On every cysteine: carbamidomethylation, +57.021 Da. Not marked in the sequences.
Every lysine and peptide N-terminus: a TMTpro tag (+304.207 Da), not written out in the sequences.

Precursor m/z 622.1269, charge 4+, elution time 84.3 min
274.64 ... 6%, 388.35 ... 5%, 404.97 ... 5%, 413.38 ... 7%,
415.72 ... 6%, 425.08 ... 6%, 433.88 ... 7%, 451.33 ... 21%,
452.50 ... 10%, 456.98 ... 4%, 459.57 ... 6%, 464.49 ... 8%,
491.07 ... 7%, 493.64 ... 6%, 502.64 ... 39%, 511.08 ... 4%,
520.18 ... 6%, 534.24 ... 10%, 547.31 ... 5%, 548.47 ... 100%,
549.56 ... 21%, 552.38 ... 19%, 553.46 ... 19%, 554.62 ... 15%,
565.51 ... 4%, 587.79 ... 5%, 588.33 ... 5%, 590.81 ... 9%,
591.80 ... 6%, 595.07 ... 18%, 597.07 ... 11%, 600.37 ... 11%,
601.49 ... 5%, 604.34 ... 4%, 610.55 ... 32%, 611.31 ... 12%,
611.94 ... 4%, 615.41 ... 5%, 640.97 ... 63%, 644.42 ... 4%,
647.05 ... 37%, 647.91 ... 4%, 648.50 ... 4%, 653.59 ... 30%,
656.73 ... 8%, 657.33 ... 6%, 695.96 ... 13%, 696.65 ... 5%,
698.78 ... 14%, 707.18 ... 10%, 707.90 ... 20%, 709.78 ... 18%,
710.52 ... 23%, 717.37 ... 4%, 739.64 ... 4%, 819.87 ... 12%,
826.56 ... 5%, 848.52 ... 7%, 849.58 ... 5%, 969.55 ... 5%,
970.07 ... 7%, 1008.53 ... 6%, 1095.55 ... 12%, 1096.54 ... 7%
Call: ELTSICSPIISKPK [0.99]
Molecular formula: C93[13C]21H196N20[15N]6O31S | Calculated monoisotopic mass: 2484.4807 Da | Precursor error: -0.9 ppm | Bond coverage: 10 of 13 | From protein: Heat shock 70 kDa protein 4 (Hspa4, Q61316) | Protein positions: 775-788 | Organism: Mus musculus | Order not shown by the fragments: E1-L2, S4-I5, S11-K12
Ion assignments: [(451.33, "y1"), (464.49, "y7^3"), (547.31, "b2"), (548.47, "y2 or b7^2"), (597.07, "b8^2"), (647.05, "y12^3"), (648.50, "b3"), (653.59, "b9^2"), (695.96, "y7^2"), (709.78, "b10^2"), (717.37, "b4-18"), (739.64, "y8^2"), (819.87, "y9^2"), (848.52, "b5"), (849.58, "b5 iso1"), (969.55, "b12^2"), (1008.53, "b6"), (1095.55, "b7"), (1096.54, "b7 iso1")]

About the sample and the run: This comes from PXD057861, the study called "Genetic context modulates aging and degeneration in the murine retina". The specimen is from Mus musculus. Sample details: material: retina; mixed conditions: nine mouse strains at 4, 12 and 18 months, both sexes, plus pooled carrier channel. Digestion protease: trypsin. Which instrument and fragmentation? Orbitrap Eclipse and CID. Expect fragment mass errors of up to 0.5 m/z.